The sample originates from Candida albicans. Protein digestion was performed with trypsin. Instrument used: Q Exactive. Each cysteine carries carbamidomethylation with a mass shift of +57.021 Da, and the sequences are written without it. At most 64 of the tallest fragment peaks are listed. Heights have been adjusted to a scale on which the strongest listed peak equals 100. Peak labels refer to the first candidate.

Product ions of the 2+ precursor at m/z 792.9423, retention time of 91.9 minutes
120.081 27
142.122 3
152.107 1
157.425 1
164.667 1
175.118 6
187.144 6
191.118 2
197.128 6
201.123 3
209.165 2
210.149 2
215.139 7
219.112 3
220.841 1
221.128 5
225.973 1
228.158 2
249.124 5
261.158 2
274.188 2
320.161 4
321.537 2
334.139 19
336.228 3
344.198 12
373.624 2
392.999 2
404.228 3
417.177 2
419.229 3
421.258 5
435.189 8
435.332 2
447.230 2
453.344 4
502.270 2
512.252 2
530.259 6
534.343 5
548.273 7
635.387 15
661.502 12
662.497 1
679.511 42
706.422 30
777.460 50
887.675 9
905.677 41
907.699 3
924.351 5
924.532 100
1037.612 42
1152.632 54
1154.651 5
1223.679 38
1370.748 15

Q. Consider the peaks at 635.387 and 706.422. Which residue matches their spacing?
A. The gap amounts to 71.035; the matching residue is alanine (A) at residue mass 71.037.

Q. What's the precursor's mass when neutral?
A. It comes to 1583.870 Da, via (m/z − 1.00728) × 2.

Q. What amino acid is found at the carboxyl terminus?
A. Arginine, R.

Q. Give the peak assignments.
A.
120.081: Imm-F
175.118: y1
187.144: a2
191.118: FA-CO internal
197.128: b2-H2O
215.139: b2
219.112: FA internal
221.128: TF-CO internal
249.124: TF internal
261.158: IF internal
274.188: y2
320.161: TFA internal
334.139: FAD internal
344.198: b3-H2O
404.228: y3-NH3
421.258: y3
435.189: TFAD internal
530.259: b5-H2O
534.343: y4
548.273: b5
635.387: y5
706.422: y6
777.460: y7
924.532: y8
1037.612: y9
1152.632: y10
1223.679: y11
1370.748: y12

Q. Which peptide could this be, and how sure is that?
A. LTFADIFAATLFVR
P(correct): 0.99

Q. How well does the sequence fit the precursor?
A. Referenced to the computed m/z of 792.9429, the error is -0.7 ppm.

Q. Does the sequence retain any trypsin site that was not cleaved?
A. None present.